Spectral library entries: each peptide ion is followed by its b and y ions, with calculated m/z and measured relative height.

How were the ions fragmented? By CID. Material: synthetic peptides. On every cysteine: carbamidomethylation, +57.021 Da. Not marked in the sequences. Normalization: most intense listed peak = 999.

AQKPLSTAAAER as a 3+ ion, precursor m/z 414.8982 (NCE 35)
152.584 <1> = y2²⁺;
175.119 <20> = y1;
188.103 <3> = y3²⁺;
200.103 <150> = b2;
213.129 <2> = b4²⁺;
223.622 <88> = y4²⁺;
259.140 <129> = y5²⁺;
269.671 <22> = b5²⁺;
304.162 <173> = y2;
309.664 <191> = y6²⁺;
313.187 <41> = b6²⁺;
328.198 <43> = b3;
353.180 <45> = y7²⁺;
363.711 <162> = b7²⁺;
375.199 <588> = y3;
399.229 <439> = b8²⁺;
434.748 <211> = b9²⁺;
446.236 <999> = y4;
458.248 <45> = y9²⁺;
470.267 <77> = b10²⁺;
517.273 <366> = y5;
522.296 <542> = y10²⁺;
534.788 <34> = b11²⁺;
538.335 <61> = b5;
586.325 <39> = y11²⁺;
618.321 <55> = y6;
625.367 <104> = b6;
705.353 <11> = y7;
726.414 <81> = b7;
797.452 <46> = b8;
818.437 <1> = y8;
868.489 <1> = b9;
915.489 <3> = y9

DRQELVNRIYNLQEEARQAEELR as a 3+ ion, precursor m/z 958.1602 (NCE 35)
272.135 <2> = b2;
273.648 <1> = y4²⁺;
288.203 <44> = y2;
309.166 <2> = y5²⁺;
371.198 <3> = b6²⁺;
373.196 <1> = y6²⁺;
400.194 <7> = b3;
417.246 <31> = y3;
428.220 <7> = b7²⁺;
451.246 <2> = y7²⁺;
486.765 <30> = y8²⁺;
506.270 <4> = b8²⁺;
529.237 <19> = b4;
546.288 <3> = y4;
551.286 <22> = y9²⁺;
615.807 <5> = y10²⁺;
617.325 <11> = y5;
642.321 <6> = b5;
644.344 <9> = b10²⁺;
701.365 <10> = b11²⁺;
736.379 <26> = y12²⁺;
741.389 <10> = b6;
745.384 <18> = y6;
757.907 <9> = b12²⁺;
793.400 <12> = y13²⁺;
821.937 <999> = b13²⁺;
855.432 <20> = b7;
874.932 <16> = y14²⁺;
886.458 <60> = b14²⁺;
901.485 <28> = y7;
931.474 <20> = y15²⁺;
950.979 <11> = b15²⁺;
972.522 <31> = y8;
986.498 <17> = b16²⁺;
1009.524 <22> = y16²⁺;
1011.533 <7> = b8;
1064.548 <10> = b17²⁺;
1066.546 <11> = y17²⁺;
1101.565 <29> = y9;
1116.080 <10> = y18²⁺;
1124.617 <5> = b9;
1128.578 <4> = b18²⁺;
1164.096 <38> = b19²⁺;
1172.622 <72> = y19²⁺;
1230.607 <5> = y10;
1237.143 <20> = y20²⁺;
1287.680 <6> = b10;
1301.173 <14> = y21²⁺;
1349.681 <43> = b22²⁺;
1358.666 <171> = y11;
1379.223 <1> = y22²⁺;
1401.723 <5> = b11;
1471.750 <11> = y12;
1514.807 <1> = b12;
1585.793 <1> = y13;
1642.866 <1> = b13;
1748.856 <1> = y14;
1771.909 <2> = b14;
1861.940 <1> = y15;
1900.951 <1> = b15

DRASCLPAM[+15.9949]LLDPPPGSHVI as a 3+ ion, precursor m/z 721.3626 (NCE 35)
228.134 <4> = y4²⁺;
231.170 <5> = y2;
272.135 <12> = b2;
305.171 <11> = y6²⁺;
343.172 <20> = b3;
352.163 <5> = b6²⁺;
353.698 <23> = y7²⁺;
368.229 <19> = y3;
402.224 <383> = y8²⁺;
430.204 <16> = b4;
436.208 <12> = b8²⁺;
455.261 <12> = y4;
459.738 <55> = y9²⁺;
509.726 <59> = b9²⁺;
512.283 <13> = y5;
516.280 <23> = y10²⁺;
566.268 <350> = b10²⁺;
590.235 <123> = b5;
609.336 <112> = y6;
622.810 <366> = b11²⁺;
646.339 <101> = y12²⁺;
680.323 <999> = b12²⁺;
703.319 <433> = b6;
706.388 <195> = y7;
728.850 <14> = b13²⁺;
730.384 <36> = y14²⁺;
777.376 <37> = b14²⁺;
800.372 <22> = b7;
803.441 <666> = y8;
854.413 <31> = b16²⁺;
871.409 <48> = b8;
910.458 <60> = y17²⁺;
918.468 <491> = y9;
945.976 <21> = y18²⁺;
966.459 <44> = b18²⁺;
1015.993 <93> = b19²⁺;
1018.444 <36> = b9;
1024.027 <10> = y19²⁺;
1031.552 <52> = y10;
1131.529 <51> = b10;
1144.636 <11> = y11;
1244.613 <25> = b11;
1291.672 <4> = y12;
1359.640 <126> = b12;
1362.709 <2> = y13;
1456.692 <1> = b13;
1459.761 <1> = y14

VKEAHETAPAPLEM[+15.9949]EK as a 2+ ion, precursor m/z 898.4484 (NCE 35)
276.155 <2> = y2;
357.213 <14> = b3;
423.191 <22> = y3;
428.250 <6> = b4;
433.722 <1> = b8²⁺;
482.248 <1> = b9²⁺;
501.252 <1> = y9²⁺;
552.233 <17> = y4;
565.309 <41> = b5;
566.293 <8> = b11²⁺;
616.297 <6> = y11²⁺;
665.317 <6> = y5;
684.827 <13> = y12²⁺;
687.357 <5> = b13²⁺;
694.352 <82> = b6;
720.345 <18> = y13²⁺;
760.874 <7> = b14²⁺;
762.370 <116> = y6;
784.867 <41> = y14²⁺;
795.400 <62> = b7;
825.396 <58> = b15²⁺;
833.407 <17> = y7;
866.437 <999> = b8;
930.460 <241> = y8;
963.489 <12> = b9;
1001.497 <89> = y9;
1034.526 <132> = b10;
1102.545 <119> = y10;
1131.579 <2> = b11;
1231.588 <62> = y11;
1244.663 <29> = b12;
1368.646 <55> = y12;
1373.706 <40> = b13;
1439.683 <16> = y13;
1520.741 <6> = b14;
1568.726 <6> = y14;
1649.784 <5> = b15;
1696.821 <1> = y15

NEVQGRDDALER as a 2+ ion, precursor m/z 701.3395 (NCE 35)
244.093 <47> = b2;
304.162 <20> = y2;
342.675 <4> = b6²⁺;
343.161 <47> = b3;
400.188 <15> = b7²⁺;
417.246 <21> = y3;
437.723 <8> = y7²⁺;
466.233 <13> = y8²⁺;
471.220 <30> = b4;
488.283 <824> = y4;
528.241 <7> = b5;
530.263 <21> = y9²⁺;
549.762 <5> = b10²⁺;
579.797 <593> = y10²⁺;
603.310 <347> = y5;
614.284 <5> = b11²⁺;
644.318 <35> = y11²⁺;
684.342 <122> = b6;
718.337 <73> = y6;
799.369 <338> = b7;
874.438 <3> = y7;
914.396 <999> = b8;
931.459 <10> = y8;
985.433 <62> = b9;
1059.518 <1> = y9;
1098.517 <86> = b10;
1158.586 <4> = y10;
1227.560 <287> = b11

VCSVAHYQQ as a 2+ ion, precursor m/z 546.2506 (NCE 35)
260.106 <262> = b2;
275.135 <42> = y2;
288.132 <1> = y4²⁺;
327.655 <2> = b6²⁺;
347.138 <67> = b3;
373.185 <5> = y6²⁺;
409.187 <13> = b7²⁺;
416.701 <10> = y7²⁺;
438.198 <121> = y3;
446.207 <94> = b4;
473.216 <160> = b8²⁺;
496.716 <380> = y8²⁺;
517.244 <55> = b5;
575.257 <141> = y4;
646.294 <665> = y5;
654.303 <159> = b6;
745.363 <137> = y6;
817.366 <167> = b7;
832.395 <999> = y7;
945.425 <902> = b8;
992.425 <39> = y8

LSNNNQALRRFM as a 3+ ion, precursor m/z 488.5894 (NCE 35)
150.058 <10> = y1;
201.123 <89> = b2;
227.118 <6> = y3²⁺;
297.127 <11> = y2;
305.168 <9> = y4²⁺;
315.166 <9> = b3;
361.710 <16> = y5²⁺;
397.229 <34> = y6²⁺;
429.209 <18> = b4;
453.228 <21> = y3;
461.258 <102> = y7²⁺;
506.270 <5> = b9²⁺;
518.279 <118> = y8²⁺;
543.252 <6> = b5;
575.301 <144> = y9²⁺;
584.321 <11> = b10²⁺;
609.329 <15> = y4;
632.322 <999> = y10²⁺;
675.838 <763> = y11²⁺;
722.413 <1> = y5;
742.348 <1> = b7;
793.450 <5> = y6;
855.432 <1> = b8;
1035.552 <1> = y8;
1167.634 <1> = b10

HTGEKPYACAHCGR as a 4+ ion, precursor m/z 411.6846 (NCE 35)
120.061 <1> = b2²⁺;
175.119 <5> = y1;
177.082 <1> = y4³⁺;
185.096 <1> = b5³⁺;
196.589 <8> = y3²⁺;
213.093 <1> = b4²⁺;
217.447 <2> = b6³⁺;
232.140 <32> = y2;
239.114 <52> = b2;
254.104 <1> = y6³⁺;
265.119 <38> = y4²⁺;
277.140 <7> = b5²⁺;
295.480 <5> = b8³⁺;
296.135 <12> = b3;
300.637 <11> = y5²⁺;
325.666 <18> = b6²⁺;
332.138 <13> = y8³⁺;
348.824 <1> = b9³⁺;
364.488 <999> = y9³⁺;
380.652 <43> = y6²⁺;
392.171 <187> = y3;
407.187 <12> = y10³⁺;
407.198 <12> = b7²⁺;
416.171 <106> = y7²⁺;
418.189 <28> = b11³⁺;
425.178 <63> = b4;
442.717 <12> = b8²⁺;
450.201 <5> = y11³⁺;
469.208 <184> = y12³⁺;
471.533 <13> = b12³⁺;
490.540 <27> = b13³⁺;
497.703 <262> = y8²⁺;
502.891 <403> = y13³⁺;
522.732 <13> = b9²⁺;
529.230 <56> = y4;
546.229 <725> = y9²⁺;
553.273 <84> = b5;
558.251 <18> = b10²⁺;
600.267 <34> = y5;
610.277 <12> = y10²⁺;
626.780 <4> = b11²⁺;
650.326 <1> = b6;
703.309 <1> = y12²⁺;
735.306 <1> = b13²⁺;
760.298 <19> = y6;
813.389 <1> = b7;
831.335 <23> = y7;
884.426 <1> = b8;
994.398 <2> = y8;
1044.457 <1> = b9;
1091.451 <1> = y9;
1115.494 <1> = b10

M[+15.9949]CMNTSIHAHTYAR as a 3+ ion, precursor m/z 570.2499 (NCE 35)
175.119 <15> = y1;
205.113 <3> = y3²⁺;
246.156 <8> = y2;
308.073 <146> = b2;
324.167 <13> = y5²⁺;
359.685 <51> = y6²⁺;
409.219 <30> = y3;
428.215 <150> = y7²⁺;
439.114 <100> = b3;
484.757 <154> = y8²⁺;
496.193 <101> = b8²⁺;
510.267 <86> = y4;
528.273 <369> = y9²⁺;
531.712 <94> = b9²⁺;
553.157 <257> = b4;
578.797 <99> = y10²⁺;
600.241 <23> = b10²⁺;
635.818 <470> = y11²⁺;
647.326 <136> = y5;
650.765 <21> = b11²⁺;
654.204 <44> = b5;
701.338 <999> = y12²⁺;
718.363 <87> = y6;
732.297 <51> = b12²⁺;
741.236 <26> = b6;
767.815 <46> = b13²⁺;
781.354 <326> = y13²⁺;
854.320 <23> = b7;
855.422 <79> = y7;
968.506 <5> = y8;
991.379 <9> = b8;
1055.538 <6> = y9;
1062.417 <5> = b9

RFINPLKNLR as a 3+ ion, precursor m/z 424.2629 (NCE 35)
144.605 <1> = y2²⁺;
175.119 <39> = y1;
209.134 <6> = b3²⁺;
266.156 <64> = b4²⁺;
288.203 <40> = y2;
304.177 <33> = b2;
314.682 <62> = b5²⁺;
322.216 <8> = y5²⁺;
370.742 <233> = y6²⁺;
371.224 <119> = b6²⁺;
402.246 <388> = y3;
417.261 <55> = b3;
427.764 <6> = y7²⁺;
435.271 <6> = b7²⁺;
484.306 <18> = y8²⁺;
492.293 <20> = b8²⁺;
530.341 <861> = y4;
531.304 <999> = b4;
548.835 <19> = b9²⁺;
557.840 <38> = y9²⁺;
628.357 <9> = b5;
643.425 <67> = y5;
740.478 <43> = y6;
741.441 <147> = b6;
854.521 <6> = y7;
869.536 <5> = b7;
967.605 <2> = y8;
983.578 <1> = b8;
1114.673 <1> = y9

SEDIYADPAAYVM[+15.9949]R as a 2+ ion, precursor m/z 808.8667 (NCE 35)
322.154 <39> = y2;
332.109 <182> = b3;
412.210 <4> = y7²⁺;
421.223 <102> = y3;
445.193 <140> = b4;
469.724 <2> = y8²⁺;
505.242 <2> = y9²⁺;
584.286 <277> = y4;
586.774 <36> = y10²⁺;
608.256 <176> = b5;
643.316 <54> = y11²⁺;
655.323 <115> = y5;
679.293 <190> = b6;
700.829 <47> = y12²⁺;
726.360 <39> = y6;
765.351 <30> = y13²⁺;
794.320 <408> = b7;
823.413 <999> = y7;
891.373 <12> = b8;
938.440 <686> = y8;
962.410 <77> = b9;
1009.477 <639> = y9;
1033.447 <219> = b10;
1172.541 <609> = y10;
1196.511 <121> = b11;
1285.625 <29> = y11;
1295.579 <50> = b12;
1400.651 <10> = y12;
1442.614 <26> = b13

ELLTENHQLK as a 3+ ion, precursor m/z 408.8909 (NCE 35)
147.113 <105> = y1;
243.134 <73> = b2;
260.197 <53> = y2;
263.161 <22> = y4²⁺;
320.182 <84> = y5²⁺;
356.218 <33> = b3;
384.704 <329> = y6²⁺;
388.255 <69> = y3;
419.209 <16> = b7²⁺;
435.227 <999> = y7²⁺;
457.266 <27> = b4;
483.238 <72> = b8²⁺;
491.769 <320> = y8²⁺;
525.314 <40> = y4;
539.780 <56> = b9²⁺;
548.311 <19> = y9²⁺;
586.308 <63> = b5;
700.351 <3> = b6;
837.410 <6> = b7;
869.448 <3> = y7;
965.469 <3> = b8

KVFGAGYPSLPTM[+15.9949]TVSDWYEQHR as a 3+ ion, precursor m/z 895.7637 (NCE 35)
252.152 <3> = b5²⁺;
280.663 <2> = b6²⁺;
285.143 <6> = y4²⁺;
312.178 <38> = y2;
362.195 <4> = b7²⁺;
375.239 <35> = b3;
410.721 <2> = b8²⁺;
432.261 <15> = b4;
440.236 <81> = y3;
454.237 <13> = b9²⁺;
459.714 <105> = y6²⁺;
503.298 <67> = b5;
517.228 <41> = y7²⁺;
559.306 <5> = b11²⁺;
560.319 <79> = b6;
560.744 <79> = y8²⁺;
569.279 <147> = y4;
610.278 <31> = y9²⁺;
660.802 <40> = y10²⁺;
723.382 <441> = b7;
732.342 <176> = y5;
734.320 <123> = y11²⁺;
783.405 <74> = b15²⁺;
820.435 <75> = b8;
833.370 <421> = y13²⁺;
889.912 <2> = y14²⁺;
907.467 <47> = b9;
918.422 <242> = y6;
933.428 <64> = y15²⁺;
977.474 <37> = b18²⁺;
981.954 <999> = y16²⁺;
1020.551 <443> = b10;
1033.449 <130> = y7;
1059.006 <24> = b19²⁺;
1063.486 <154> = y17²⁺;
1091.997 <271> = y18²⁺;
1117.604 <7> = b11;
1120.481 <573> = y8;
1123.527 <62> = b20²⁺;
1127.515 <116> = y19²⁺;
1156.026 <204> = y20²⁺;
1187.557 <30> = b21²⁺;
1218.652 <33> = b12;
1219.549 <89> = y9;
1229.560 <432> = y21²⁺;
1256.086 <71> = b22²⁺;
1279.094 <231> = y22²⁺;
1320.597 <123> = y10;
1365.687 <25> = b13;
1466.735 <16> = b14;
1467.632 <21> = y11;
1565.803 <16> = b15;
1568.680 <11> = y12;
1652.835 <9> = b16;
1665.733 <65> = y13;
1767.862 <28> = b17;
1865.849 <1> = y15;
1962.901 <8> = y16

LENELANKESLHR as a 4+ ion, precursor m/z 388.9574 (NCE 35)
156.593 <10> = y2²⁺;
171.436 <2> = y4³⁺;
175.119 <20> = y1;
213.135 <5> = y3²⁺;
243.134 <169> = b2;
256.651 <36> = y4²⁺;
295.163 <12> = y7³⁺;
312.178 <73> = y2;
318.842 <32> = y8³⁺;
321.172 <13> = y5²⁺;
356.537 <193> = y9³⁺;
399.551 <2> = y10³⁺;
425.262 <78> = y3;
437.565 <999> = y11³⁺;
442.241 <154> = y7²⁺;
456.743 <3> = b8²⁺;
460.237 <16> = b12³⁺;
477.759 <462> = y8²⁺;
480.579 <311> = y12³⁺;
486.219 <85> = b4;
512.294 <47> = y4;
521.264 <11> = b9²⁺;
534.301 <345> = y9²⁺;
564.780 <15> = b10²⁺;
598.823 <80> = y10²⁺;
599.304 <80> = b5;
621.322 <1> = b11²⁺;
641.337 <20> = y5;
655.844 <6> = y11²⁺;
670.341 <4> = b6;
720.365 <1> = y12²⁺;
769.432 <2> = y6;
784.384 <1> = b7;
912.479 <2> = b8;
954.512 <1> = y8;
1041.521 <1> = b9;
1128.553 <1> = b10